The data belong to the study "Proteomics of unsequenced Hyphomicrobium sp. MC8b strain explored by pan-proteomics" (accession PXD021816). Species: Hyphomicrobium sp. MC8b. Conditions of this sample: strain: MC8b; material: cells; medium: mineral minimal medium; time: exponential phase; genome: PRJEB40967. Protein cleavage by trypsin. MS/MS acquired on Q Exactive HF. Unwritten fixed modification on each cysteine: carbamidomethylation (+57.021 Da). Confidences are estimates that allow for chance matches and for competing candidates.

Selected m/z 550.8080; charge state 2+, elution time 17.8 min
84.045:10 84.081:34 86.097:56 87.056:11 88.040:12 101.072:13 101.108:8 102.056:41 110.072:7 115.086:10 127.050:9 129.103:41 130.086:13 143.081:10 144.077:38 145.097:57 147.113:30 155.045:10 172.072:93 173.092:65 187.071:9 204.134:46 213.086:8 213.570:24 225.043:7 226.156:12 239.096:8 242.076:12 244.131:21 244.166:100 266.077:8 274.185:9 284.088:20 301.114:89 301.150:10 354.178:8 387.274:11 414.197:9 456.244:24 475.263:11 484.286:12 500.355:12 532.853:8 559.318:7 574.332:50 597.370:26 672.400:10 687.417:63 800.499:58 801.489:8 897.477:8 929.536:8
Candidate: NGELIVRN(deam)GK, 0.99
Mods: deamidation on N8 | Calculated monoisotopic mass: 1099.5986 Da | Error: +2.6 ppm | Intensity explained: 61% | Backbone bonds with an ion: 7 of 9 | Order taken from the database: N1-G2, R7-N8
Peak labels:
  84.045 immonium E-H2O
  84.081 immonium K-NH3
  86.097 immonium L/I
  87.056 a1
  101.108 immonium K
  102.056 immonium E
  129.103 y1-H2O
  130.086 y1-NH3
  144.077 a2
  147.113 y1
  155.045 b2-NH3
  172.072 b2
  187.071 int(GE)
  204.134 y2
  284.088 b3-NH3
  301.114 b3
  301.150 y3-H2O
  414.197 b4
  475.263 y4
  484.286 int(IVRN(deam))
  574.332 y5
  687.417 y6
  800.499 y7
  897.477 b8
  929.536 y8